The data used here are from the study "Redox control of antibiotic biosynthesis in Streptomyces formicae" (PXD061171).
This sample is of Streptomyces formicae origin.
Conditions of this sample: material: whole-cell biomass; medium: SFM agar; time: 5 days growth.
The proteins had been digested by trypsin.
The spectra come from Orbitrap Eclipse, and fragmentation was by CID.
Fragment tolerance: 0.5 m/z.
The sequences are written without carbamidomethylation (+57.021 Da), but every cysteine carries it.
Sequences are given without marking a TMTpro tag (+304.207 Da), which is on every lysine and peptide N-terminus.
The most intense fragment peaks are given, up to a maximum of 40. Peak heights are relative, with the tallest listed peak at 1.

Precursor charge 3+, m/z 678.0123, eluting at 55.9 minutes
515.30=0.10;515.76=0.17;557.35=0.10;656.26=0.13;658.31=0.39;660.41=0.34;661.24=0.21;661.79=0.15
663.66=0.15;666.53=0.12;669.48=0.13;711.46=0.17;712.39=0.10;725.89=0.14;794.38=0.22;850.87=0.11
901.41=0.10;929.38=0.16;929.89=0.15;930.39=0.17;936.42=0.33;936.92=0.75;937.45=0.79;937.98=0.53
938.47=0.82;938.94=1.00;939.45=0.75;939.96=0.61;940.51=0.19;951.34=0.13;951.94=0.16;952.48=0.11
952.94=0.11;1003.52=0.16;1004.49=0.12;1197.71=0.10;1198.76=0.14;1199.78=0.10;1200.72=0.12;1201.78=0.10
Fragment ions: y6 = 711.46 | y8 = 1003.52 | b12(2+) = 929.38 | b7(2+) = 661.79 | y8 13C = 1004.49 | b10(2+) = 850.87 | b5(2+) = 515.30 | b11(2+) = 901.41
First choice: YFREEYEQHITGR
Est. probability: 90%
Formula: C85[13C]7H135N23[15N]2O27 | Monoisotopic mass: 2031.0135 Da | Precursor error: +0.8 ppm | Intensity explained: 10% | Protein's organism: Streptomyces formicae | Stretches of unproven order: Y1-E5, Y6-E7, Q8-I10